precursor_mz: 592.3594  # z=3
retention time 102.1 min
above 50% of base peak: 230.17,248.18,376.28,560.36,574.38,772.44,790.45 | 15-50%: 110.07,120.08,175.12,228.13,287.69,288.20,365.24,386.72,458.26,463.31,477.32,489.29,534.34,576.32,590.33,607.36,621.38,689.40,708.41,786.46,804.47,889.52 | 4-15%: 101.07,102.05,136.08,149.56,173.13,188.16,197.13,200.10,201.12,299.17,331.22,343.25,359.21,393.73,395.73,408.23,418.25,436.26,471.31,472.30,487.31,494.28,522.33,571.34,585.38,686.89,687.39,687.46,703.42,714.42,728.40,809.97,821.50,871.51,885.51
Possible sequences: {"[TMT6plex]-TSASLTVQALPTK[TMT6plex]": "99%"}
PTMs: a TMT 6/10/11-plex tag on the N-terminus and a TMT 6/10/11-plex tag on K13; Elemental formula: C73[13C]8H141N17[15N]2O24; Monoisotopic mass: 1774.0606 Da; Error: -2.4 ppm; Explained intensity: 46%; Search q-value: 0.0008; Order not fixed by the main ion series: Q8-A9
Peak assignments: 101.07 (Q immonium); 230.17 (tag ion); 287.69 (y3^2); 299.17 (int(VQA)); 331.22 (b1); 376.28 (y1); 418.25 (b2); 477.32 (y2); 489.29 (b3); 574.38 (y3); 576.32 (b4); 687.46 (y4); 689.40 (b5); 714.42 (y12-17^2); 772.44 (b6-18); 790.45 (b6); 871.51 (b7-18); 889.52 (b7)

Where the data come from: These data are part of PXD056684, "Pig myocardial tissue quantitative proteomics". Sample: Sus scrofa domesticus. The sample: strain: Large White; material: myocardial tissue. Protease used: trypsin. Precursors were fragmented using HCD; instrument: Orbitrap Fusion.